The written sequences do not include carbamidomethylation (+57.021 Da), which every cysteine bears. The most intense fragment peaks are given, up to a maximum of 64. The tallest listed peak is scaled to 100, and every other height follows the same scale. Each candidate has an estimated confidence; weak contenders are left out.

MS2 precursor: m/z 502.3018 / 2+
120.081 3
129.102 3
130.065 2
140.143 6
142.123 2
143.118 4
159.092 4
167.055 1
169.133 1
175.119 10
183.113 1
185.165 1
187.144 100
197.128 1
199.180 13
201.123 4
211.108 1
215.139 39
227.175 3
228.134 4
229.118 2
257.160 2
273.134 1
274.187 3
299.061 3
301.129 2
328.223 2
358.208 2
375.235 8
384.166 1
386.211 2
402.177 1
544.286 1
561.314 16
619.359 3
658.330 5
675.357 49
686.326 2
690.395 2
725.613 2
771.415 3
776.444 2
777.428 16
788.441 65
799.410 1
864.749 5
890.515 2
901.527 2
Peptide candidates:
  ILSASLMLR, 75%
Explained peaks: 175.119 is y1; 199.180 is a2; 227.175 is b2; 619.359 is y5; 690.395 is y6; 777.428 is y7; 890.515 is y8

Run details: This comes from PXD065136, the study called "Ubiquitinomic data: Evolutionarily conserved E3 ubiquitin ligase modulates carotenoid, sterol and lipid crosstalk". Species of origin: Phaffia rhodozyma. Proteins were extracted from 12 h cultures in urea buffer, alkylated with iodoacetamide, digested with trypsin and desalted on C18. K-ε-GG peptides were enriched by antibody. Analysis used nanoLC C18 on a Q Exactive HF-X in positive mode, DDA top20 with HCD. The peptides result from digestion with trypsin. The spectra come from Q Exactive HF-X, and fragmentation was by HCD.